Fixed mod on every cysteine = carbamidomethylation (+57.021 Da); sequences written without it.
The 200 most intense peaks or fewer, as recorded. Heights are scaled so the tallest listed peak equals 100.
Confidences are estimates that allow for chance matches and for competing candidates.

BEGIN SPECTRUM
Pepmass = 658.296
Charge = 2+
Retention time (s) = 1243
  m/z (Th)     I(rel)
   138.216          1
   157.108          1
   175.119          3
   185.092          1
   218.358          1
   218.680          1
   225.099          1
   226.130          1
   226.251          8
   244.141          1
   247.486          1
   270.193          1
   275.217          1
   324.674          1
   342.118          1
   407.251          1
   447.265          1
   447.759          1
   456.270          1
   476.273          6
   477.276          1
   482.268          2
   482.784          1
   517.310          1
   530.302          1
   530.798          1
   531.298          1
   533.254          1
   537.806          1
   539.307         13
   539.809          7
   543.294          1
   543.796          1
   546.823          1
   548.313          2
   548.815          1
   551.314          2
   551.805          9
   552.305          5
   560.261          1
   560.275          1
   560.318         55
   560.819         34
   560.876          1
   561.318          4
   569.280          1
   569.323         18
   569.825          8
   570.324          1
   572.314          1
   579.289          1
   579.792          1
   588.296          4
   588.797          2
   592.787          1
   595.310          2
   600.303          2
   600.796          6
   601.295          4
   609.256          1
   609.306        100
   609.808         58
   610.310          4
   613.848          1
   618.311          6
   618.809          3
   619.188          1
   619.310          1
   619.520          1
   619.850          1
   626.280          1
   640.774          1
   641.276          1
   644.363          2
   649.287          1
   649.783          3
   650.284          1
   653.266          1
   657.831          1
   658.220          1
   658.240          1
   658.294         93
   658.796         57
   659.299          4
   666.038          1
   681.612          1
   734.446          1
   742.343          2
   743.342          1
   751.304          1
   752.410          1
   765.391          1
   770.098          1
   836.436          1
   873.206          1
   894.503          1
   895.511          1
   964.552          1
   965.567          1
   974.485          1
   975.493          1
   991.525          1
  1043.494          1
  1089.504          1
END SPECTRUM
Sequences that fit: {"RIHS(+79.97)PFRS(+79.97)R": 0.99}
Modified residues: phosphorylation on S4 and phosphorylation on S8
Molecular formula: C50H84N20O18P2
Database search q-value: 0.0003
Labelled peaks: 175.12 [y(1) +R], 342.12 [y(2) +S(+79.97)], 742.34 [y(5) +PFR], 270.19 [b(2) +RI], 407.25 [b(3) +H], 974.49 [b(7)], 157.11 [y(1)-H2O], 244.14 [y(2)-H3PO4], 644.36 [y(5)-H3PO4], 476.27 [b(4)-H3PO4], 1043.49 [b(8)-H3PO4], 609.31 [precursor-H3PO4++], 649.29 [precursor-H2O++], 649.78 [precursor-NH3++], 658.29 [precursor++], 477.28 [b(4)-H3PO4 M+1], 609.81 [precursor-H3PO4++ M+1], 610.31 [precursor-H3PO4++ M+2], 650.28 [precursor-NH3++ M+1], 658.80 [precursor++ M+1], 659.30 [precursor++ M+2], 743.34 [y(5) M+1], 975.49 [b(7) M+1]

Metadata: Sample organism: Arabidopsis thaliana. Recorded for this sample: strain: Col-0; genotype: wild type; material: shoot; treatment: abscisic acid (ABA); dose: 50 µM; time: 90 min; extract: phosphopeptide enrichment (HAMMOC). Enzymatic digestion was performed using trypsin. Run on Q Exactive, fragmented with HCD.